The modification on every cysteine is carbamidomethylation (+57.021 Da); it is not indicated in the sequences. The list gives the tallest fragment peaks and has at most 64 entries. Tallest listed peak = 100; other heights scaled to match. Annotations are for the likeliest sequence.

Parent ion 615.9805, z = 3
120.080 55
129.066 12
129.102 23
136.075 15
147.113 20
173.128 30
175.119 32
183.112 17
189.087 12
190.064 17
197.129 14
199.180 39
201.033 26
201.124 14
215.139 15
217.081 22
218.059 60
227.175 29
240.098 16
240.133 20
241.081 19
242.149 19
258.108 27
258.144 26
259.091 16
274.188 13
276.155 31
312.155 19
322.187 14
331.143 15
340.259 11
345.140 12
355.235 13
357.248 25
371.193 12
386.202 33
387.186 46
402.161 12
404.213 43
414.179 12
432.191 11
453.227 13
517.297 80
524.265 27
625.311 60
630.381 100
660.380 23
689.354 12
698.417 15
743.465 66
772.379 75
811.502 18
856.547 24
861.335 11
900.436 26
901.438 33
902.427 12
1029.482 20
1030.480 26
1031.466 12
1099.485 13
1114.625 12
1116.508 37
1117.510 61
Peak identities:
630.381: y5
517.297: y4
743.465: y6
218.059: b2
387.186: y3-NH3
404.213: y3
386.202: y3-H2O
276.155: y2
258.144: y2-H2O
856.547: y7
129.102: y1-H2O
147.113: y1
190.064: a2
331.143: b3
355.235: int. LLQ
414.179: b4-H2O
1114.625: y9
371.193: int. LQE
402.161: int. TDGQ
432.191: b4
340.259: int. LIL
861.335: b8
Sequence: GCLTDGQEELILLQEK
Confidence: near certain
PTMs: only the fixed ones
Molecular formula: C78H132N20O29S
Calculated monoisotopic mass: 1844.9190 Da
Precursor error: +0.4 ppm
Intensity explained: 40%
Backbone bonds with an ion: 12 of 15
Observed mass: 1844.920 Da
Order taken from the database: G1-C2, D5-Q7

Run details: Taxon: Homo sapiens. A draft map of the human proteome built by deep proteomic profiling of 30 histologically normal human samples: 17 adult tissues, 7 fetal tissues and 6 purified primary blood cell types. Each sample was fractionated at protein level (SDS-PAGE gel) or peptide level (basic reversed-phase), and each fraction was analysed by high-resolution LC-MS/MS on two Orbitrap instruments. Recorded for this sample: clinical group: histologically normal; time: adult; material: B cells; extract: basic reversed-phase peptide fractionation; method: basic reversed-phase fractionation, LTQ Orbitrap Elite; fraction: 04. Peptides were produced with trypsin as the protease. Fragmentation was carried out by HCD.